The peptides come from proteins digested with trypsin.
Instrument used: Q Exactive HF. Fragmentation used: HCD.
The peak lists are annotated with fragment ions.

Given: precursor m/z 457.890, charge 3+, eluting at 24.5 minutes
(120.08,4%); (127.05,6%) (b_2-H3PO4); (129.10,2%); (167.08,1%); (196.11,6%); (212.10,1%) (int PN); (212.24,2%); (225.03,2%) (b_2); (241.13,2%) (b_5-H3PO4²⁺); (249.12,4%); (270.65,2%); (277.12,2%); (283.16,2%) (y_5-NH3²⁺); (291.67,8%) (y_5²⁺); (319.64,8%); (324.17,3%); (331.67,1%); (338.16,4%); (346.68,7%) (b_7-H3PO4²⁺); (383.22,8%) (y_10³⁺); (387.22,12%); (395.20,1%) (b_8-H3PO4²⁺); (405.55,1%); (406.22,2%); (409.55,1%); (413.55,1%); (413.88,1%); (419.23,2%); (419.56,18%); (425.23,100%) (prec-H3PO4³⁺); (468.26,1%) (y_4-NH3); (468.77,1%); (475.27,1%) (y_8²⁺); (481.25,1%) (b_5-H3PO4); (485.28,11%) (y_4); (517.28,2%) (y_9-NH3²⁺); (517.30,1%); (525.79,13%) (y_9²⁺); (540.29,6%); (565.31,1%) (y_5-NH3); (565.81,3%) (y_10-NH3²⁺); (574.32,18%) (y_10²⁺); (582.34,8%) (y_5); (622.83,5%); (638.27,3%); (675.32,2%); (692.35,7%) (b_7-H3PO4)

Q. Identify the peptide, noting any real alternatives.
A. GS[+79.9663]PTRPNPPVRN
Match confidence: very strong, 99%